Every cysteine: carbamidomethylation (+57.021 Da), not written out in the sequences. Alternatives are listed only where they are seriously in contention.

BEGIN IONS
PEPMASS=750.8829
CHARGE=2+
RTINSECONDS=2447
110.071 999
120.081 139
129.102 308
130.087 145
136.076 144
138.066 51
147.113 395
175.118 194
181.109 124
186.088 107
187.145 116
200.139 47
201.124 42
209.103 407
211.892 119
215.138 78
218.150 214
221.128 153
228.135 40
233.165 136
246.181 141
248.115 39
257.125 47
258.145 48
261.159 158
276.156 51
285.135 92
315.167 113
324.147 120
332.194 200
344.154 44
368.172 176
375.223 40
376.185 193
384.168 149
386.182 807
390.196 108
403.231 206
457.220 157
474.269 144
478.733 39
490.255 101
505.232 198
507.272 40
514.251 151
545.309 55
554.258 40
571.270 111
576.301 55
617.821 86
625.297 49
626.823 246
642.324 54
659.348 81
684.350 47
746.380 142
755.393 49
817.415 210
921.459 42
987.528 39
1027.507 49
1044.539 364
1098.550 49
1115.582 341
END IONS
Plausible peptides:
- TFHAGGIASNAAANAK - 99%
PTMs: none
Chemical formula: C64H101N21O21
Theoretical neutral mass: 1499.7481 Da
Mass error: +2.1 ppm
Matched intensity: 75%
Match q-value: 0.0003
Measured neutral mass: 1499.751 Da
Peak assignments:
110.071,Imm-H
386.182,b3
209.103,int(HA)
147.113,y1
1044.539,y12
1115.582,y13
129.102,y1-H2O
626.823,y14^2
218.150,y2
817.415,y9
403.231,y4
332.194,y3
368.172,b3-H2O
457.220,b4
221.128,a2
514.251,b5
130.087,y1-NH3
474.269,y5
746.380,y8
120.081,Imm-F
181.109,int(HA-CO)
315.167,y3-NH3
571.270,b6
186.088,int(NA)
285.135,int(FH)
617.821,y14-H2O^2
659.348,y7
545.309,y6
642.324,y7-NH3
755.393,b8
1027.507,b11
1098.550,b12
684.350,b7
200.139,y2-H2O
257.125,int(NAA)
201.124,y2-NH3
228.135,int(GGI)
987.528,y11
478.733,b10^2

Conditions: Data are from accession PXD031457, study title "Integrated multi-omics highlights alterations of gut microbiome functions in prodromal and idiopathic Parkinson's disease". Fecal proteins reduced (DTT), alkylated (iodoacetamide), SP3 bead clean-up, trypsin digestion, two peptide elution fractions; nanoLC on Acclaim PepMap C18 coupled via TriVersa NanoMate to Q Exactive HF, full MS 350-1550 m/z at 120,000 resolution, label-free. Sample details: organism: human gut metagenome; material: feces. The digest was prepared with trypsin. Run on Q Exactive HF.